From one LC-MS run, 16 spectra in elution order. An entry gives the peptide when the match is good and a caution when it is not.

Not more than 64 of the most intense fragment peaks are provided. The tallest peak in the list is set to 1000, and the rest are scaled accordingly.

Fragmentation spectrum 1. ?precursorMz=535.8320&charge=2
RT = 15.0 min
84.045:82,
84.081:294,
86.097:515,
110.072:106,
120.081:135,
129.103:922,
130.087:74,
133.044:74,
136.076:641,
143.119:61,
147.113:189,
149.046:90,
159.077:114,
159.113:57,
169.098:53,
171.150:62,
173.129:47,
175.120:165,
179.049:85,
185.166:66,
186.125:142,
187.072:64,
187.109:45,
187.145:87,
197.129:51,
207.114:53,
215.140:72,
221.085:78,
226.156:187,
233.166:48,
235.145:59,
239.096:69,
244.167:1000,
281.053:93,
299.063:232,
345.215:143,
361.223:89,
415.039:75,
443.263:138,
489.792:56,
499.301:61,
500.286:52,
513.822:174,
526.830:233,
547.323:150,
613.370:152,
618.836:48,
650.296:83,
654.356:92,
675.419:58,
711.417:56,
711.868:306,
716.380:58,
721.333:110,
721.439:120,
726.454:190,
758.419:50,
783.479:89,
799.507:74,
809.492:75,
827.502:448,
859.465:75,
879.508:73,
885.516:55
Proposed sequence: RTEIIITPK
Confidence: confident
Residues the ladder does not order: R1-I4
Assigned peaks: 84.045 is Imm-E-H2O, 84.081 is Imm-K-NH3, 86.097 is Imm-L/I, 129.103 is y1-H2O, 130.087 is y1-NH3, 147.113 is y1, 226.156 is y2-H2O, 244.167 is y2, 345.215 is y3, 500.286 is b4, 526.830 is p-H2O^2, 613.370 is b5, 726.454 is b6, 799.507 is a7, 809.492 is b7-H2O, 827.502 is b7

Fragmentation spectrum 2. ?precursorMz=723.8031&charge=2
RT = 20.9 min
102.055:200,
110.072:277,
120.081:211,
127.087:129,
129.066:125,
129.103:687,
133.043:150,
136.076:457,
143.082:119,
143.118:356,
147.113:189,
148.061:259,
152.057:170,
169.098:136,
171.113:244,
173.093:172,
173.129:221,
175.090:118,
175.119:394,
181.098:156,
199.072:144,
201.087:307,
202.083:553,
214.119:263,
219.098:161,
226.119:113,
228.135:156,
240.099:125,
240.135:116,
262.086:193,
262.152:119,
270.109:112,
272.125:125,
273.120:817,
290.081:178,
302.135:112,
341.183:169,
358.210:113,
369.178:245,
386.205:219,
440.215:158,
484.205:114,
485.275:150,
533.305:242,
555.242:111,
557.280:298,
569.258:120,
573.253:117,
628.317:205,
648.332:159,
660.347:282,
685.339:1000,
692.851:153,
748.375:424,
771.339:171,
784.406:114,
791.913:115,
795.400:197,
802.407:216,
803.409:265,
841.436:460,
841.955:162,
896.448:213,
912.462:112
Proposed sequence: C[Carbamidomethyl]ENM[Oxidation]TFDTGISR
Confidence: confident
Residues the ladder does not order: C1-E2, N3-M4, T8-I10
Assigned peaks: 102.055 is Imm-E, 120.081 is Imm-F, 133.043 is a1, 175.119 is y1, 262.086 is a2, 262.152 is y2, 290.081 is b2, 358.210 is y3-NH3, 440.215 is y8-NH3^2, 533.305 is y5, 648.332 is y6, 795.400 is y7, 896.448 is y8

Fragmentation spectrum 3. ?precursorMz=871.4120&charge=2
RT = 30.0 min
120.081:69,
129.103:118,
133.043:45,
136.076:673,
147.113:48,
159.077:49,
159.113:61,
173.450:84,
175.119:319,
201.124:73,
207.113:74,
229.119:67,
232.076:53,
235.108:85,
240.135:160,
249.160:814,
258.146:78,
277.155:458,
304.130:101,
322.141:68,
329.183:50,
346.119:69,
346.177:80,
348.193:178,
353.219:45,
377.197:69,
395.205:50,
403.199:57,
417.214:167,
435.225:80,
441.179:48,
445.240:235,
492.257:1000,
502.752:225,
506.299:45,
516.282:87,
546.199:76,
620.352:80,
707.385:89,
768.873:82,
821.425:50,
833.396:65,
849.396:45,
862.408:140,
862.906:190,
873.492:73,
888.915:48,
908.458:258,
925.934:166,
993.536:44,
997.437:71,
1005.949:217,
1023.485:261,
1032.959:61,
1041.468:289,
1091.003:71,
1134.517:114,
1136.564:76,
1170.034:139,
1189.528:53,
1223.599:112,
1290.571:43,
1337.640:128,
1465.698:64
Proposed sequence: LSYATSDDNIREAMR
Confidence: leaning
Also possible: LSYATSDDNLREAMR, doubtful
These differ only by I and L, which have the same mass.
Assigned peaks, taking the likeliest candidate: 136.076 is Imm-Y, 175.119 is y1, 201.124 is b2, 304.130 is internal SYA-H2O, 322.141 is internal SYA, 346.177 is b3-H2O, 377.197 is y3, 417.214 is b4-H2O, 435.225 is b4, 445.240 is y7^2, 502.752 is y8^2, 862.408 is p-H2O^2, 862.906 is p-NH3^2, 1189.528 is y10-NH3, 1290.571 is y11-NH3
Probable second peptide in the scan: LYASVAC[Carbamidomethyl]GQEAQNSIDSNSKPGYR (3+, m/z 872.41): 277.155 is b2, 348.193 is b3, 395.205 is y3, 492.257 is y4, 620.352 is y5, 707.385 is y6, 821.425 is y7, 908.458 is y8, 1023.485 is y9, 1223.599 is y11, 1337.640 is y12, 1465.698 is y13

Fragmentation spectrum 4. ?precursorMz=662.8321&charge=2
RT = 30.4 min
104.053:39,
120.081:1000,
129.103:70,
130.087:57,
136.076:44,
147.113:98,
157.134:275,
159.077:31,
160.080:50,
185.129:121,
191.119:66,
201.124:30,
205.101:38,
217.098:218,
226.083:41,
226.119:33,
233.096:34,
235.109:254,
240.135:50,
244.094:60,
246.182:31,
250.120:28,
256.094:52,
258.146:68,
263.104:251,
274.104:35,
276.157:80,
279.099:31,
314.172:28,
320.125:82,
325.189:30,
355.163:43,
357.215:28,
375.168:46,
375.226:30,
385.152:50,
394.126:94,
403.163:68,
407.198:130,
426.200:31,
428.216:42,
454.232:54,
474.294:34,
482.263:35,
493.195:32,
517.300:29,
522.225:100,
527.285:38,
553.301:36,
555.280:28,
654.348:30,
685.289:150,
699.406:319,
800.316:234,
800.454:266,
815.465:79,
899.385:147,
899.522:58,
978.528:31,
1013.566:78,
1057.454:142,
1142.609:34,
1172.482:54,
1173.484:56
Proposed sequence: MTNYGLQLQEK
Confidence: fairly confident
Residues the ladder does not order: M1-T2, G5-Q7, L8-Q9
Assigned peaks: 104.053 is Imm-M, 129.103 is y1-H2O, 130.087 is y1-NH3, 136.076 is Imm-Y, 147.113 is y1, 205.101 is a2, 233.096 is b2, 258.146 is y2-H2O, 276.157 is y2, 517.300 is y4, 815.465 is y7, 978.528 is y8

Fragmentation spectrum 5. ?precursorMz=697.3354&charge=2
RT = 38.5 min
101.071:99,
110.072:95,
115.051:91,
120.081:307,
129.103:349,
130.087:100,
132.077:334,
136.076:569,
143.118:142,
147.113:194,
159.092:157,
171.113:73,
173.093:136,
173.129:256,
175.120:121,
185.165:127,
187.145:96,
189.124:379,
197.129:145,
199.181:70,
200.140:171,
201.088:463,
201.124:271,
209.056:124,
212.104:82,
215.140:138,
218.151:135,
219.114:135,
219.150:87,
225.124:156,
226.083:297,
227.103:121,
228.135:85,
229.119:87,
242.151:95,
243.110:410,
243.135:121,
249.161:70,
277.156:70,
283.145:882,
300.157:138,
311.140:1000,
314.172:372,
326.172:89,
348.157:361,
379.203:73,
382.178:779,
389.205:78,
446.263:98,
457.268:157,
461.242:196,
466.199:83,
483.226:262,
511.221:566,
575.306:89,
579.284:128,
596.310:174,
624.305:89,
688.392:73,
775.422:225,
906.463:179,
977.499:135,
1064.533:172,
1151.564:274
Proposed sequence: NQSSAMSLEDLAK
Confidence: confident
Residues the ladder does not order: N1-Q2, D10-L11
Assigned peaks: 101.071 is Imm-Q, 129.103 is y1-H2O, 130.087 is y1-NH3, 147.113 is y1, 200.140 is y2-H2O, 201.124 is y2-NH3, 218.151 is y2, 226.083 is b2-NH3, 243.110 is b2, 446.263 is y4, 575.306 is y5, 688.392 is y6, 775.422 is y7, 906.463 is y8, 977.499 is y9, 1064.533 is y10, 1151.564 is y11

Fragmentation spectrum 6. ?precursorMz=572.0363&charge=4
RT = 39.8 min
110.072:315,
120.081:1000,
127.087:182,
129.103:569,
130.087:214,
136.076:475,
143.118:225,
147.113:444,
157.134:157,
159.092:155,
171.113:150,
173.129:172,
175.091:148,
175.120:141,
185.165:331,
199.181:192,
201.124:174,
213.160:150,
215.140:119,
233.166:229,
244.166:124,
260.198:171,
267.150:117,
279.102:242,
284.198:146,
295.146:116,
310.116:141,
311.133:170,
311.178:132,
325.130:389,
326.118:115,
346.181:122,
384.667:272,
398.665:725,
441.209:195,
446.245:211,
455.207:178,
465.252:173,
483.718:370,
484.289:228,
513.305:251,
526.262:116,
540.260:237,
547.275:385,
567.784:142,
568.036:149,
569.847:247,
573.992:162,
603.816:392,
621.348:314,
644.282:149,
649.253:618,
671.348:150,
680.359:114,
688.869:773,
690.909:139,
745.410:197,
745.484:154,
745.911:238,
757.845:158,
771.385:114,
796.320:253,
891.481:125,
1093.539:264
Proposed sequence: DGHAMHFIGLLSDGNVHSHIK
Confidence: confident
Residues the ladder does not order: D1-H3, A4-H6, S12-D13, G14-V16, S18-H19
Assigned peaks: 110.072 is Imm-H, 120.081 is Imm-F, 129.103 is y1-H2O, 130.087 is y1-NH3, 143.118 is internal IG-CO, 147.113 is y1, 171.113 is internal IG, 173.129 is internal LS-CO, 201.124 is internal LS, 260.198 is y2, 284.198 is internal IGL, 310.116 is b3, 311.178 is y5^2, 325.130 is b6^2, 398.665 is b7^2, 446.245 is y8^2, 455.207 is b8^2, 483.718 is b9^2, 484.289 is y4, 540.260 is b10^2, 547.275 is y10^2, 567.784 is p-NH3^4, 568.036 is p-NH3^4 M+1, 603.816 is y11^2, 621.348 is y5, 649.253 is b6, 680.359 is y13-NH3^2, 688.869 is y13^2, 745.410 is y14^2, 745.911 is y14^2 M+1, 796.320 is b7, 891.481 is y8, 1093.539 is y10

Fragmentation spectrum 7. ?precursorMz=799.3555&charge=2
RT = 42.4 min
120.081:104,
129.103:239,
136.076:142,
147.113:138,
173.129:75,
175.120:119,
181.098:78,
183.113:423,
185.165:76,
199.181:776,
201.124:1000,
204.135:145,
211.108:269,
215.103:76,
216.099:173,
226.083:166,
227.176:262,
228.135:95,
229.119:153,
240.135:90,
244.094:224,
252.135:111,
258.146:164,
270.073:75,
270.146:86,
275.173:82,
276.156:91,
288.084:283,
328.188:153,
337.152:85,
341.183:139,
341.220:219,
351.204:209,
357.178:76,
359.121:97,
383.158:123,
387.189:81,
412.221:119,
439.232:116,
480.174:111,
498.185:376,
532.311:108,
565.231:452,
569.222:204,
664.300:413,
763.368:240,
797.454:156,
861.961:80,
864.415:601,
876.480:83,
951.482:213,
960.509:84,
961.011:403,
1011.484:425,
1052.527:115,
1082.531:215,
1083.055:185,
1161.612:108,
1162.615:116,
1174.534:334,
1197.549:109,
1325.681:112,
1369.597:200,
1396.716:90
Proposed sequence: EVGDDAFTVVC[Carbamidomethyl]EEK
Confidence: confident
Residues the ladder does not order: E1-V2, G3-D4, C11-E12
Assigned peaks: 120.081 is Imm-F, 129.103 is y1-H2O, 147.113 is y1, 201.124 is a2, 211.108 is b2-H2O, 229.119 is b2, 258.146 is a3, 276.156 is y2, 288.084 is internal GDD, 359.121 is internal GDDA, 383.158 is b4-H2O, 387.189 is y3-H2O, 498.185 is b5-H2O, 565.231 is y4, 569.222 is b6-H2O, 664.300 is y5, 763.368 is y6, 864.415 is y7, 1011.484 is y8, 1082.531 is y9, 1197.549 is y10, 1369.597 is y12

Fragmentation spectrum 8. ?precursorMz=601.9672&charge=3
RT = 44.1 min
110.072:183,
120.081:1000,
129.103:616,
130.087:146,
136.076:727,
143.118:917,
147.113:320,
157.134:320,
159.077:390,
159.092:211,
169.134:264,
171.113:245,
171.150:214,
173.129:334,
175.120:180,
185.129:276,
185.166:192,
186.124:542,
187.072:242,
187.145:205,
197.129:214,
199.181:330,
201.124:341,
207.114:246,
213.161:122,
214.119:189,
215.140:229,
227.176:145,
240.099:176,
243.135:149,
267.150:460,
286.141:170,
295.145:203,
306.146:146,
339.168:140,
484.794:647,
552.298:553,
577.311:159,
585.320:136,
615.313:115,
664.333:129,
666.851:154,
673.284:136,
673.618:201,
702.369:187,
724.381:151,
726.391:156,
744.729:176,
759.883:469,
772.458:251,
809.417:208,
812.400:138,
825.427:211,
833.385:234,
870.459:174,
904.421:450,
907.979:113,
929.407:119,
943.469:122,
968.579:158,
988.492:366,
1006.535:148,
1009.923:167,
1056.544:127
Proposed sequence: DAVDAYLAEVSHKTER
Confidence: fairly confident
Residues the ladder does not order: D1-A2, A8-E15
Assigned peaks: 110.072 is Imm-H, 136.076 is Imm-Y, 159.077 is a2, 175.120 is y1, 187.072 is b2, 286.141 is b3, 585.320 is y10^2, 666.851 is y11^2, 702.369 is y12^2, 759.883 is y13^2, 809.417 is y14^2, 1056.544 is y9

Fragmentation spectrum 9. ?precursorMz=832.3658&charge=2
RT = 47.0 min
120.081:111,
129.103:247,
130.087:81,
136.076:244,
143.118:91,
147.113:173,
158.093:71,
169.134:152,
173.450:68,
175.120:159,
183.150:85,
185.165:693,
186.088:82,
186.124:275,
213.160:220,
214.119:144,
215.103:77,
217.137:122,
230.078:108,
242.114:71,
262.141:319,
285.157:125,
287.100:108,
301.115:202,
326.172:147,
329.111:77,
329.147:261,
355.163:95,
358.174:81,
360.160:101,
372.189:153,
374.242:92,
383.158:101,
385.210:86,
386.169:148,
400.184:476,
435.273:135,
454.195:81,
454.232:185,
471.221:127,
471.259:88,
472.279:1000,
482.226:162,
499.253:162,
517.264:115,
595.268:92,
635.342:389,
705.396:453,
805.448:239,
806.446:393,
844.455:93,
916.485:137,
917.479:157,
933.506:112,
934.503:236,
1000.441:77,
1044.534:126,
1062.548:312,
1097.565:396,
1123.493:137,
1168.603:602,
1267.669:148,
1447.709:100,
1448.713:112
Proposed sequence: NVGETYFDDEVYGR
Confidence: fairly confident
Residues the ladder does not order: N1-V2, G3-E4, T5-Y6, F7-G13
Assigned peaks: 120.081 is Imm-F, 136.076 is Imm-Y, 158.093 is y1-NH3, 175.120 is y1, 186.124 is a2, 214.119 is b2, 372.189 is a4, 383.158 is b4-NH3, 400.184 is b4, 1000.441 is y8

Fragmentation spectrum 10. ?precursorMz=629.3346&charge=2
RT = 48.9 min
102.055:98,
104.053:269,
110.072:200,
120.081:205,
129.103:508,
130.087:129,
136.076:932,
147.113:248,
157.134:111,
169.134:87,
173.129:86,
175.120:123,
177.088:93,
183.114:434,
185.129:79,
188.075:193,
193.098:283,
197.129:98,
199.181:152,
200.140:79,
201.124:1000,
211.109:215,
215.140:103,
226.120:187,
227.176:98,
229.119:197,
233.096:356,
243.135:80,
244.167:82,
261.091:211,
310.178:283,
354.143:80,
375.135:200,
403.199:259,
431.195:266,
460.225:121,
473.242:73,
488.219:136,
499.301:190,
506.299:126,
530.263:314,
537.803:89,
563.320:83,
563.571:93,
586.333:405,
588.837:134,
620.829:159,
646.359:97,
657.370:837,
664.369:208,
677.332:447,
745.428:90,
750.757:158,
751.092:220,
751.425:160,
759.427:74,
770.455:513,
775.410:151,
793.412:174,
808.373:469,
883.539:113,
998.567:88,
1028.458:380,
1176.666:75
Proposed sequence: AGMDLLASPNLR
Confidence: confident
Residues the ladder does not order: A1-M3, P9-L11
Assigned peaks: 104.053 is Imm-M, 175.120 is y1, 375.135 is b4, 460.225 is a5, 488.219 is b5, 499.301 is y4, 586.333 is y5, 620.829 is p-NH3^2, 657.370 is y6, 770.455 is y7, 883.539 is y8, 998.567 is y9
Probable second peptide in the scan: EVGYMFGYYK (2+, m/z 628.79): 147.113 is y1, 229.119 is b2, 310.178 is y2, 473.242 is y3, 530.263 is y4, 677.332 is y5, 808.373 is y6, 1028.458 is y8

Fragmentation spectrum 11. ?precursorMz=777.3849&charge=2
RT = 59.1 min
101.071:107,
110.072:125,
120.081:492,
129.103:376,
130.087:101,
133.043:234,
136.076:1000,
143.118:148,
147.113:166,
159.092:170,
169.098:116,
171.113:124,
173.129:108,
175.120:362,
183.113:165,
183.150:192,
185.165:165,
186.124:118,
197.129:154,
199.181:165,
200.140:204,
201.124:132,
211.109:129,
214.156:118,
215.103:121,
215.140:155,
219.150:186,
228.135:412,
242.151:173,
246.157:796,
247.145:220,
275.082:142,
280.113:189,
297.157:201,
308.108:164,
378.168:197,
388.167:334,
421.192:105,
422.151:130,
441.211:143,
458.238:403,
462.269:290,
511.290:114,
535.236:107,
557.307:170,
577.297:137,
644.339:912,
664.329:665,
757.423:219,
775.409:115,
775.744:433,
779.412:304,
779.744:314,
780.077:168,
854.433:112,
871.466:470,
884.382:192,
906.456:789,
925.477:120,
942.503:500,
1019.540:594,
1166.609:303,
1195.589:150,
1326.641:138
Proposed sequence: LNC[Carbamidomethyl]FLEISDSSLR
Confidence: confident
Residues the ladder does not order: L1-N2, E6-I7, S10-L12
Assigned peaks: 120.081 is Imm-F, 133.043 is Imm-C(cam), 175.120 is y1, 200.140 is a2, 211.109 is b2-NH3, 228.135 is b2, 388.167 is b3, 421.192 is internal C[Carbamidomethyl]FL, 422.151 is internal NC[Carbamidomethyl]F, 462.269 is y4, 535.236 is b4, 577.297 is y5, 664.329 is y6, 906.456 is y8, 1019.540 is y9, 1166.609 is y10, 1326.641 is y11

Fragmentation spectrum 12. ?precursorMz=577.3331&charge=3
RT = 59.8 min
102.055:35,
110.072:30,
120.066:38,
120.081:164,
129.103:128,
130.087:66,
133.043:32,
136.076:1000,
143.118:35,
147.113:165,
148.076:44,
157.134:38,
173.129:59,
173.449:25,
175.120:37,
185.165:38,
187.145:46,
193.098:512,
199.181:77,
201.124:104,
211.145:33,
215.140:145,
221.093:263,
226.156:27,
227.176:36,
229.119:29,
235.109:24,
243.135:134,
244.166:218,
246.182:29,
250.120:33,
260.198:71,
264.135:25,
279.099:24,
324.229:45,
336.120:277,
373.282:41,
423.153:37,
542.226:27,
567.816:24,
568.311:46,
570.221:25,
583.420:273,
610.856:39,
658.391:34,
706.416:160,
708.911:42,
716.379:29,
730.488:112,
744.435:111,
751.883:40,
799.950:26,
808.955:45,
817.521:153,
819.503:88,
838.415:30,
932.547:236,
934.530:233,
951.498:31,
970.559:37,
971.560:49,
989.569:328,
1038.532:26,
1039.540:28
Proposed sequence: IEAPVHISNLALLDPK
Confidence: fairly confident
Residues the ladder does not order: P4-V5, H6-I7, S8-D14
Assigned peaks: 102.055 is Imm-E, 110.072 is Imm-H, 129.103 is y1-H2O, 130.087 is y1-NH3, 147.113 is y1, 215.140 is a2, 226.156 is y2-H2O, 243.135 is b2, 244.166 is y2, 610.856 is y11^2, 708.911 is y13^2, 744.435 is y14^2, 799.950 is y15-H2O^2, 808.955 is y15^2, 970.559 is y9
Probable second peptide in the scan: YGDSFPLLIK (2+, m/z 576.82): 221.093 is b2, 260.198 is y2, 336.120 is b3, 373.282 is y3, 423.153 is b4, 570.221 is b5, 583.420 is y5, 730.488 is y6, 817.521 is y7, 932.547 is y8, 989.569 is y9

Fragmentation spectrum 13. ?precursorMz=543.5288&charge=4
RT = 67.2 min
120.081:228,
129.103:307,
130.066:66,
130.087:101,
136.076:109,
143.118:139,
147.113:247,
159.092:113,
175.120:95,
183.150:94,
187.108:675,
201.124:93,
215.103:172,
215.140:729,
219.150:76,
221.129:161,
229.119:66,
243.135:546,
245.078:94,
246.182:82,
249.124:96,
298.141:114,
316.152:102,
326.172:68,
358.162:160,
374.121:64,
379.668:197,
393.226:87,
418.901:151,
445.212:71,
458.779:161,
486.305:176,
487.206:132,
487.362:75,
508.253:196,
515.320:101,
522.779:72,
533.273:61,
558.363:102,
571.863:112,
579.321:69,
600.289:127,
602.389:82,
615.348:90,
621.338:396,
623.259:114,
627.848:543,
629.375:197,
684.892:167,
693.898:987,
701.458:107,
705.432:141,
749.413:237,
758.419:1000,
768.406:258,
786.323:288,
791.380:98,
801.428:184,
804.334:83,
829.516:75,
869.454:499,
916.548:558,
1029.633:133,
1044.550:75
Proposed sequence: ETSHWYLPLDKWEPTLR
Confidence: confident
Residues the ladder does not order: E1-Y6, D10-K11, P14-L16
Assigned peaks: 136.076 is Imm-Y, 159.092 is Imm-W, 175.120 is y1, 418.901 is y10^3, 486.305 is y4, 522.779 is y8^2, 579.321 is y9^2, 615.348 is y5, 623.259 is b5-H2O, 627.848 is y10^2, 786.323 is b6-H2O, 801.428 is y6, 804.334 is b6, 1044.550 is y8

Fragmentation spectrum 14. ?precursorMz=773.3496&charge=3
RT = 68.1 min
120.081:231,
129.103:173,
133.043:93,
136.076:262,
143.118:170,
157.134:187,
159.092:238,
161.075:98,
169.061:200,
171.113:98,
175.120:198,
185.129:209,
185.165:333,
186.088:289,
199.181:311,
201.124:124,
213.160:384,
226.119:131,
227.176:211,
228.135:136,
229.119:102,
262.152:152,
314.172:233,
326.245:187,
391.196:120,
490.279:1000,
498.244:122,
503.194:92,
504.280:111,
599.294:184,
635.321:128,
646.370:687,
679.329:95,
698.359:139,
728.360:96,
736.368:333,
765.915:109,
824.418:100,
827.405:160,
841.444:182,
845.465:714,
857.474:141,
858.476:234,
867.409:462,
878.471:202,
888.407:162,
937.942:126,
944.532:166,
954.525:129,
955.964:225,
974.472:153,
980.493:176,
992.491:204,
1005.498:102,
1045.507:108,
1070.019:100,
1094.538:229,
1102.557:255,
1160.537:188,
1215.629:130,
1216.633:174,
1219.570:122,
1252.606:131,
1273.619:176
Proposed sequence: GQEEVC[Carbamidomethyl]DNILDAFEVTGEHR
Confidence: confident
Residues the ladder does not order: G1-Q2, C6-I9, G17-H19
Assigned peaks: 120.081 is Imm-F, 133.043 is Imm-C(cam), 169.061 is b2-NH3, 175.120 is y1, 186.088 is b2, 498.244 is y4, 599.294 is y5, 698.359 is y6, 827.405 is y7, 888.407 is y15^2, 937.942 is y16^2, 974.472 is y8, 1045.507 is y9, 1160.537 is y10, 1273.619 is y11

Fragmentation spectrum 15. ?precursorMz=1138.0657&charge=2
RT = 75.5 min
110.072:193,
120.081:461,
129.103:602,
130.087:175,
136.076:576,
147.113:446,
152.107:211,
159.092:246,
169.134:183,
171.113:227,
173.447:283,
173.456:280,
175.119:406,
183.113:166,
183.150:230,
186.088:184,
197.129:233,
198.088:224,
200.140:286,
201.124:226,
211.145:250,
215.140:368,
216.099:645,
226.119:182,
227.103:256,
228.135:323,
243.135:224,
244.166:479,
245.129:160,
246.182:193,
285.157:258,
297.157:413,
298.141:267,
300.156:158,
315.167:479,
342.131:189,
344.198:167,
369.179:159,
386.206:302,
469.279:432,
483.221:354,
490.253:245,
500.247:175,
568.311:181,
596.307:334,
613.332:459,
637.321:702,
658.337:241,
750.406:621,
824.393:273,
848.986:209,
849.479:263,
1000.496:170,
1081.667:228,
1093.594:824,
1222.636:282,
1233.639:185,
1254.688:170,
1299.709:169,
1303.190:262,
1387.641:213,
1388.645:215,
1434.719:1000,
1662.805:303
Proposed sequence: NTVANLGGNPDEPFVIFDEVK
Confidence: confident
Residues the ladder does not order: N1-T2, G7-N9, P10-D11, P13-F14, D18-E19
Assigned peaks: 120.081 is Imm-F, 129.103 is y1-H2O, 130.087 is y1-NH3, 147.113 is y1, 171.113 is internal VA, 183.113 is internal TV-H2O, 186.088 is internal AN, 198.088 is b2-H2O, 200.140 is internal NL-CO, 201.124 is internal TV, 216.099 is b2, 227.103 is internal EP, 228.135 is internal NL, 245.129 is internal PF, 246.182 is y2, 285.157 is internal VAN, 297.157 is b3-H2O, 298.141 is b3-NH3, 315.167 is b3, 342.131 is internal PDE, 344.198 is internal PFV, 369.179 is b4-NH3, 386.206 is b4, 483.221 is b5-NH3, 490.253 is y4, 500.247 is b5, 596.307 is b6-NH3, 613.332 is b6, 637.321 is y5, 750.406 is y6, 824.393 is b9-NH3, 849.479 is y7, 1093.594 is y9, 1222.636 is y10, 1434.719 is y12, 1662.805 is y15

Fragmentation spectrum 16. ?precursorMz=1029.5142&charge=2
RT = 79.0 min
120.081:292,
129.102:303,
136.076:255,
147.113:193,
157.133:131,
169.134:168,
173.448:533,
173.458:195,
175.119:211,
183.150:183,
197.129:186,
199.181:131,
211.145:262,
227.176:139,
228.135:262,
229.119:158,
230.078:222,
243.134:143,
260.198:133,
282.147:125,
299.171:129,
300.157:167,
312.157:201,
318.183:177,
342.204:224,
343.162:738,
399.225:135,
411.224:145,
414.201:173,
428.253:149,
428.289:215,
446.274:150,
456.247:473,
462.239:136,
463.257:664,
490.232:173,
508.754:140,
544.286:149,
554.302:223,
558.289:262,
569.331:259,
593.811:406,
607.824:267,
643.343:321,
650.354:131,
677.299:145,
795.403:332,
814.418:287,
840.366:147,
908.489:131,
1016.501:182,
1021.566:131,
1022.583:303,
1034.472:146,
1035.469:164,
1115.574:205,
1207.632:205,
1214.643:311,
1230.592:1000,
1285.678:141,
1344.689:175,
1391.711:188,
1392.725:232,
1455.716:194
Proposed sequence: LNDFITM[Oxidation]GELIAYDALSR
Confidence: confident
Residues the ladder does not order: L1-N2, T6-M7, G8-E9, A12-D14, A15-S17
Assigned peaks: 120.081 is Imm-F, 136.076 is Imm-Y, 175.119 is y1, 228.135 is b2, 282.147 is internal GEL-H2O, 300.157 is internal GEL, 343.162 is b3, 446.274 is y4, 462.239 is a4, 490.232 is b4, 795.403 is y7, 908.489 is y8, 1021.566 is y9, 1207.632 is y11, 1391.711 is y13-CH4SO, 1392.725 is y13-CH4SO M+1, 1455.716 is y13
Probable second peptide in the scan: ASTKRDDIEVVAINDLLPVDYMAYMLK (3+, m/z 1028.53): 147.113 is y1, 260.198 is y2, 554.302 is y4, 1016.501 is b9, 1034.472 is y8, 1115.574 is b10, 1214.643 is b11, 1230.592 is y10, 1285.678 is b12

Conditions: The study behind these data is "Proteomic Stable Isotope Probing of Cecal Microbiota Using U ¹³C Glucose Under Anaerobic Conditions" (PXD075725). Experimental condition: organism: mouse cecal microbiota; treatment: 100% U-13C glucose labelling; medium: deoxygenated M9 medium with 0.3 g/L sodium thioglycolate; setting: anaerobic incubation. Enzymatic digestion was performed using trypsin. Fragmentation was carried out by HCD, with Orbitrap Fusion Lumos as the instrument.